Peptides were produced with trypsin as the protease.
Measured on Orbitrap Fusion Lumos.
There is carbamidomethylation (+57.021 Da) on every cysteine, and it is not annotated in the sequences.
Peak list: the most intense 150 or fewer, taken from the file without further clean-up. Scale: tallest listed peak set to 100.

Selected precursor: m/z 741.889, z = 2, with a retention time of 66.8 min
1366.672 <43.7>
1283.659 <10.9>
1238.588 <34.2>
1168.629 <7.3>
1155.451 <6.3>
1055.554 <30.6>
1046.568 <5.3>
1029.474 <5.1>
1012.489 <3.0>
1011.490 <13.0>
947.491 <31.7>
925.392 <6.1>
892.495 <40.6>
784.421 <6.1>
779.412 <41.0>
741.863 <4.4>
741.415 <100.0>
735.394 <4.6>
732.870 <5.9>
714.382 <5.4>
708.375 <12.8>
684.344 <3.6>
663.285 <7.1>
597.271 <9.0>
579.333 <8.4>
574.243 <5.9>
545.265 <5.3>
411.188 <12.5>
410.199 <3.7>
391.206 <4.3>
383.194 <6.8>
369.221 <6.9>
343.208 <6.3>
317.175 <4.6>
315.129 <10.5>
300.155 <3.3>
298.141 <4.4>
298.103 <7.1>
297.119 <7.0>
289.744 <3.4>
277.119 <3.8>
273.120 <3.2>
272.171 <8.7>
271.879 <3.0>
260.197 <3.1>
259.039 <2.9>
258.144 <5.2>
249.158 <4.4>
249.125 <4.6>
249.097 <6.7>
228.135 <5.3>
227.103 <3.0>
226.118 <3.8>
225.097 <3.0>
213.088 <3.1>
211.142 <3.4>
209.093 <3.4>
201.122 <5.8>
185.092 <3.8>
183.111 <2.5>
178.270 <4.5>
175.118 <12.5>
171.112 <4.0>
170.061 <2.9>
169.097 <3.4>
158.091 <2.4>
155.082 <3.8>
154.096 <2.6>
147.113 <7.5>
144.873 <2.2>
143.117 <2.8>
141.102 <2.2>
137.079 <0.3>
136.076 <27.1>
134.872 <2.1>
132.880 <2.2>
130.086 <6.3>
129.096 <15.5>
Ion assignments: 136.076 [immonium Y], 137.079 [immonium Y iso1], 143.117 [int(GL-28)], 158.091 [y1-17], 171.112 [int(GL)], 175.118 [y1], 272.171 [y2], 297.119 [b3-18], 298.103 [b3-17], 300.155 [int(ADL)], 315.129 [b3], 410.199 [b4-18], 411.188 [b4-17], 574.243 [b5-17], 579.333 [y5], 708.375 [y6], 732.870 [parent-18^2+], 779.412 [y7], 892.495 [y8], 1055.554 [y9], 1168.629 [y10], 1283.659 [y11]
Leading candidate: QADLYIAEGLHPR (prob. 0.99)
Protein: T-complex protein 1 subunit zeta (g.21660, A0A1B6G1D0)
Order taken from the database: Q1-A2, G9-H11